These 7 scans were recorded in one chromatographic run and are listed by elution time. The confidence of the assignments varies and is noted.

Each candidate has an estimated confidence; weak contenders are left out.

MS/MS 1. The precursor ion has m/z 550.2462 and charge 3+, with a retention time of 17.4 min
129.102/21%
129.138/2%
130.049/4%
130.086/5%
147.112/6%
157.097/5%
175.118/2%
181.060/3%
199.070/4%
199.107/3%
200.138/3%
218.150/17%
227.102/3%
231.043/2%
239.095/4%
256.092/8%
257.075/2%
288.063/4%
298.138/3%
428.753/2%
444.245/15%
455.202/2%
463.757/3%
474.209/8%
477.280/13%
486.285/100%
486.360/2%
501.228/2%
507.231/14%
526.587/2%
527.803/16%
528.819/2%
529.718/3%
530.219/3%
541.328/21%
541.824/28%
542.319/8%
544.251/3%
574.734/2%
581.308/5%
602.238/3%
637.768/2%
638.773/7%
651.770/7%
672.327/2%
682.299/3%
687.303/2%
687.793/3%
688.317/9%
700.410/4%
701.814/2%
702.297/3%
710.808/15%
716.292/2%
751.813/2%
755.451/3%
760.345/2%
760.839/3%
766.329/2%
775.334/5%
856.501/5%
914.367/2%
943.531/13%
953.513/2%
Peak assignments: a2 (129.102); y1-NH3 (130.086); y1 (147.112); b2 (157.097); y2-H2O (200.138); y2 (218.150); int. PEA (298.138); y4 (444.245); y5 (581.308); b9 2+ (651.770); b10 2+ (716.292); b11 2+ (751.813); y11-H2O 2+ (766.329); y11 2+ (775.334)
Leading candidate: VGSKC[Glutathione]C[Carbamidomethyl]KHPEAK [very likely]

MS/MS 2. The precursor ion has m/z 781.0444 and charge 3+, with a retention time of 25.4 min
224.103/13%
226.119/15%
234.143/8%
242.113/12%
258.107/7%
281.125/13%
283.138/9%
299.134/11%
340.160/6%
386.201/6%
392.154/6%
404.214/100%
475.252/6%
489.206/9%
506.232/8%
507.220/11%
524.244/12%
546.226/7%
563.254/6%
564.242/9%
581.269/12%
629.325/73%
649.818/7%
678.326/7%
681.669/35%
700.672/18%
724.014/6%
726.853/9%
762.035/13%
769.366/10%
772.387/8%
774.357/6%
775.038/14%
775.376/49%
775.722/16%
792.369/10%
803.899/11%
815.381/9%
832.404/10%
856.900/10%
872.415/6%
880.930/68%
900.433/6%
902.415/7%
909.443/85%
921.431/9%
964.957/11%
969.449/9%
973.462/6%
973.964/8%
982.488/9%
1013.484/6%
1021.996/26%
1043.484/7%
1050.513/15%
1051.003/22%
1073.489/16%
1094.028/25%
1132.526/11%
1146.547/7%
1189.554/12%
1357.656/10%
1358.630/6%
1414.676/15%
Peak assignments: b3-H2O (224.103); int. PQ (226.119); y2 (234.143); b3 (242.113); int. P[Oxidation]GS (258.107); b4-H2O (281.125); int. GPQ (283.138); b4 (299.134); int. GPQG (340.160); y4-H2O (386.201); y4 (404.214); y5 (475.252); b6-H2O (506.232); b6-NH3 (507.220); b6 (524.244); b7-H2O (563.254); b7-NH3 (564.242); b7 (581.269); y7 (629.325); y14 2+ (649.818); b8 (678.326); y24 3+ (700.672); y16 2+ (726.853); y26 3+ (762.035); b10-H2O (774.357); p-H2O 3+ (775.038); y17 2+ (775.376); b10 (792.369); y18 2+ (803.899); y9 (815.381); y19 2+ (832.404); b20 2+ (856.900); y20-NH3 2+ (872.415); y20 2+ (880.930); y21-H2O 2+ (900.433); y10 (902.415); y21 2+ (909.443); y22-NH3 2+ (964.957); b23 2+ (969.449); y22 2+ (973.462); y22 2+ iso1 (973.964); y23-NH3 2+ (1013.484); y23 2+ (1021.996); b13 (1043.484); y24 2+ (1050.513); y12 (1073.489); y25 2+ (1094.028)
Leading candidate: GPSGPQGPGGPPGPKGNSGEPGAP[Oxidation]GSK [likely]

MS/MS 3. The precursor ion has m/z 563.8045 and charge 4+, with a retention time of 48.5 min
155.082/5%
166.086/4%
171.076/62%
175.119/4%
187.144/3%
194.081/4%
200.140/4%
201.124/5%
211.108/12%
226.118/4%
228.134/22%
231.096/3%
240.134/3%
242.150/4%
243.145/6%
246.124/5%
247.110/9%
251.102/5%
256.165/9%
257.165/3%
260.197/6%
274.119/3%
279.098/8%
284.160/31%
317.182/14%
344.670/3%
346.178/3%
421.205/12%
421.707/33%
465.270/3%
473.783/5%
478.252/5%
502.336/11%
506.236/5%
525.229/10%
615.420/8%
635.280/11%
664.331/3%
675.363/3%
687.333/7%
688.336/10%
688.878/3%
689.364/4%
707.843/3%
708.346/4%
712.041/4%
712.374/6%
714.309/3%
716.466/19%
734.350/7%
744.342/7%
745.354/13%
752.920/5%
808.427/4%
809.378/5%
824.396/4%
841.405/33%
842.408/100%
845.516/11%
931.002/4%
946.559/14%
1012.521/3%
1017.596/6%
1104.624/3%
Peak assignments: a2 (200.140); b2-NH3 (211.108); b2 (228.134); y2 (260.197); y8-NH3 2+ (465.270); y8 2+ (473.783); y4 (502.336); y5 (615.420); y18 3+ (675.363); y13 2+ (688.878); y6 (716.466); y14 2+ (752.920); y15-NH3 2+ (808.427); y7 (845.516); y17 2+ (931.002); y8 (946.559); y9 (1017.596); y10 (1104.624)
Leading candidate: VQYDLQKANSSATETINKLK as its M+1 isotope [near certain]

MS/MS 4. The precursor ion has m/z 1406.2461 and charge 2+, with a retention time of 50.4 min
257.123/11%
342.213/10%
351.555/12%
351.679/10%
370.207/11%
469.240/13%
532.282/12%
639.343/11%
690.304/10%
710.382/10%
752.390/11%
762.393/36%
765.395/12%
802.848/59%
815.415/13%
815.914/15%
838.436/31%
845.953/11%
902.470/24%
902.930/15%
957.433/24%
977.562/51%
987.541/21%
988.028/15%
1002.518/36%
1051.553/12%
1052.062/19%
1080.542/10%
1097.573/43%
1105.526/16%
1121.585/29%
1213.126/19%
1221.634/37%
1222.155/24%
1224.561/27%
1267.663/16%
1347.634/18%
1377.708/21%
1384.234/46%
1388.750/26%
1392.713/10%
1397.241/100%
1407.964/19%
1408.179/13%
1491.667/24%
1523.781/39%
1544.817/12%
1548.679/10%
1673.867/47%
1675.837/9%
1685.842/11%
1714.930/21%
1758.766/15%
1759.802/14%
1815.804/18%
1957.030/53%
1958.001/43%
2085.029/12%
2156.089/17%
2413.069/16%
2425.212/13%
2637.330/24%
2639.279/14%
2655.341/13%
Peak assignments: b4 (257.123); a5 (342.213); b5 (370.207); int. P[Oxidation]GVAGA (469.240); y6 (532.282); b8 (639.343); b9 (710.382); y17-NH3 2+ (752.390); b11 (838.436); y19 2+ (845.953); y22 2+ (987.541); y24 2+ (1051.553); y24 2+ iso1 (1052.062); y13-NH3 (1080.542); y13 (1097.573); b14 (1121.585); y28-NH3 2+ (1213.126); y28 2+ (1221.634); y15 (1267.663); p-H2O 2+ (1397.241); b18 (1544.817); y19-NH3 (1673.867); b20 (1714.930); y22-NH3 (1957.030); y25-NH3 (2156.089); y28-NH3 (2425.212); b32 (2637.330)
Leading candidate: GAAGLP[Oxidation]GVAGAP[Oxidation]GLP[Oxidation]GPRGIP[Oxidation]GPVGAAGATGAR [long shot]

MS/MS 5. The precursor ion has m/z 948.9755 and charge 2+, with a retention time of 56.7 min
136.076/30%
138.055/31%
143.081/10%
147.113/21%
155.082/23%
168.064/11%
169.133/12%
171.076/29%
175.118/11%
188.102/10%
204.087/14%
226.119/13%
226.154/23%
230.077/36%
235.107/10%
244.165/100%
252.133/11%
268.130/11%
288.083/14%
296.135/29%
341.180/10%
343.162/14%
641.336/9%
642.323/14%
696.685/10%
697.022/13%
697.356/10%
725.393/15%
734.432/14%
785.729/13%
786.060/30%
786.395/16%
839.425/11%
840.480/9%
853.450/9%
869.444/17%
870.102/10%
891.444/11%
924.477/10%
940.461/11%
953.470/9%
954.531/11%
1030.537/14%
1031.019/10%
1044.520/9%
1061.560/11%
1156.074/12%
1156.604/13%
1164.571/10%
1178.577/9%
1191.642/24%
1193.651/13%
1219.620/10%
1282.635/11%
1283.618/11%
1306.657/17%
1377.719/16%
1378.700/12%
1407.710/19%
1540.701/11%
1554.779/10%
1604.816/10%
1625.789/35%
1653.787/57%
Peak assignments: immonium Y (136.076); y1 (147.113); y2-H2O (226.154); b2 (230.077); y2 (244.165); b3 (343.162); p-NH3 2+ (940.461); y10 (1061.560); y12 (1219.620); b12 (1283.618); y13 (1306.657); y14 (1407.710); b15 (1540.701); y15 (1554.779); a16 (1625.789); b16 (1653.787)
Leading candidate: NN[Deamidated]LFTSSAGYRAAEGIPK [toss-up]; else N[Deamidated]NLFTSSAGYRAAEGIPK [toss-up]

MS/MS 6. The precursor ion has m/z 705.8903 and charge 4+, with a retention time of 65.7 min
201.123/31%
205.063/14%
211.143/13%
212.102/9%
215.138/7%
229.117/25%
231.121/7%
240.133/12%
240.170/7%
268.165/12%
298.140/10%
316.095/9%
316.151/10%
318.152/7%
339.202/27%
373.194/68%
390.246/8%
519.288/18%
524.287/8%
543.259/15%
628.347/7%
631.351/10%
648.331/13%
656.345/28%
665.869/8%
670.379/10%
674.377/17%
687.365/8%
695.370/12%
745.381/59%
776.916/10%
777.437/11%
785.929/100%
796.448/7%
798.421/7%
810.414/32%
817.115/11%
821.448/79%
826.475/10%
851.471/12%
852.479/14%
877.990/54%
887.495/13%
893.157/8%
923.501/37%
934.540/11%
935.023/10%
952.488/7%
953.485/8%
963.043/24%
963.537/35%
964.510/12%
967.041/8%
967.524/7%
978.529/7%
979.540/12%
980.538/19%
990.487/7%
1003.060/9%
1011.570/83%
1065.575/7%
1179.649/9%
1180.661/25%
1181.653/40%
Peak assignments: int. LS (201.123); int. GM[Oxidation] (205.063); int. PL (211.143); int. TL (215.138); b3 (240.133); int. LPG (268.165); y5-NH3 2+ (316.151); int. PLQ (339.202); y6 2+ (373.194); y3 (390.246); y4 (519.288); y14 3+ (524.287); int. PLQGM[Oxidation] (543.259); y5 (648.331); int. PLQGM[Oxidation]L (656.345); y6 (745.381); y14-H2O 2+ (776.916); y14 2+ (785.929); b8 (798.421); y15 2+ (821.448); y16 2+ (877.990); y25 3+ (893.157); y17 2+ (934.540); b10 (952.488); b10 iso1 (953.485); y18 2+ (963.043); y18 2+ iso1 (963.537); y9 (990.487); y19-NH3 2+ (1003.060); y19 2+ (1011.570); b11 (1065.575)
Leading candidate: AAPLQGM[Oxidation]LPGLLAPLRTLSGTPEESKR as its M+1 isotope [very likely]; else AAP[Oxidation]LQGMLPGLLAPLRTLSGTPEESKR as its M+1 isotope [long shot]

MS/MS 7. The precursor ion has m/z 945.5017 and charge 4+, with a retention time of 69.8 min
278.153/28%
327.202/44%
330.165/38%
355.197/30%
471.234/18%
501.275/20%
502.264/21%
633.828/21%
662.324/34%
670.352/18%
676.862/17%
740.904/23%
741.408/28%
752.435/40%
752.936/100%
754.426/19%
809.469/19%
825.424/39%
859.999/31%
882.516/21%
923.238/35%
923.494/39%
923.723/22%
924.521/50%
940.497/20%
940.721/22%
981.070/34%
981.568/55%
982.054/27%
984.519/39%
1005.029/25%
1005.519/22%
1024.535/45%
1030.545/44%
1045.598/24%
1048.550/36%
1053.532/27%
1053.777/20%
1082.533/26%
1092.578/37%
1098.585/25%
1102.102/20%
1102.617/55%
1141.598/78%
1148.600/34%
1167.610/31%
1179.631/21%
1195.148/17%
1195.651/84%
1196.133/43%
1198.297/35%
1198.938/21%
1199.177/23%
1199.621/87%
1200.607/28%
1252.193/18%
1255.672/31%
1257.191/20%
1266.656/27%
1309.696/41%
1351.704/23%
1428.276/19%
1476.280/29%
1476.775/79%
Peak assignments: y2 (278.153); a4 (327.202); b4 (355.197); int. FSVH (471.234); b5 (502.264); b13 2+ (633.828); y16 3+ (670.352); b15 2+ (740.904); b15 2+ iso1 (741.408); y6 (754.426); b8 (825.424); y7 (882.516); p-NH3 4+ (940.497); y26 3+ (984.519); y16 2+ (1005.029); y17 2+ (1048.550); b22 2+ (1148.600); y21 2+ (1255.672); b13 (1266.656); y26 2+ (1476.280); y26 2+ iso1 (1476.775)
Leading candidate: SPGLFSVHPSTGVITTVSHYLDREVVDKYSLIMK as its M+3 isotope [very likely]

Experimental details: In terms of species, the sample is from Homo sapiens. Proteolysis was carried out with trypsin. Instrument = Q Exactive; fragmentation = HCD.